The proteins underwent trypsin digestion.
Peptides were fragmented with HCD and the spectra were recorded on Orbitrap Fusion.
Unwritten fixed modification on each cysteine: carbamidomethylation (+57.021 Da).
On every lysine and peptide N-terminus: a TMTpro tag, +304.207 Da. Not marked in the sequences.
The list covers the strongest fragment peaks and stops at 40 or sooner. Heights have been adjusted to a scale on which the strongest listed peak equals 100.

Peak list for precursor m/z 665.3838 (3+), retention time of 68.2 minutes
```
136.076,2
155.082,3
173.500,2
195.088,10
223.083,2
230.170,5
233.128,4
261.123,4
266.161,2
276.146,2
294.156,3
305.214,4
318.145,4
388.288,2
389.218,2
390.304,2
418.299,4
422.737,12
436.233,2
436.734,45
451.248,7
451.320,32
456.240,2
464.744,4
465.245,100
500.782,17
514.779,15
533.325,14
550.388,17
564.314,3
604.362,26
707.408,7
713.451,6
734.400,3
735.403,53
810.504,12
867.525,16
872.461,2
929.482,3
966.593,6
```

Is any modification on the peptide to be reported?
No.

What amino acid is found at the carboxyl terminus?
K = lysine.

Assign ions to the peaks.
{"451.320": "y1", "550.388": "y2", "713.451": "y3", "810.504": "y4", "867.525": "y5", "966.593": "y6", "418.299": "b1", "533.325": "b2", "604.362": "b3", "735.403": "b4", "872.461": "b5", "436.734": "b5^2", "929.482": "b6", "465.245": "b6^2", "514.779": "b7^2", "564.314": "b8^2", "456.240": "b6-18^2", "390.304": "a1", "707.408": "a4", "155.082": "internal GP", "195.088": "internal HG", "233.128": "internal PY-28", "261.123": "internal PY", "294.156": "internal HGV", "318.145": "internal GPY", "136.076": "imm Y", "305.214": "intact tag"}

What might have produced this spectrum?
IDAMHGVVGPYVK (prob. 0.99)

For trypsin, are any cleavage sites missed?
Missed sites: 0.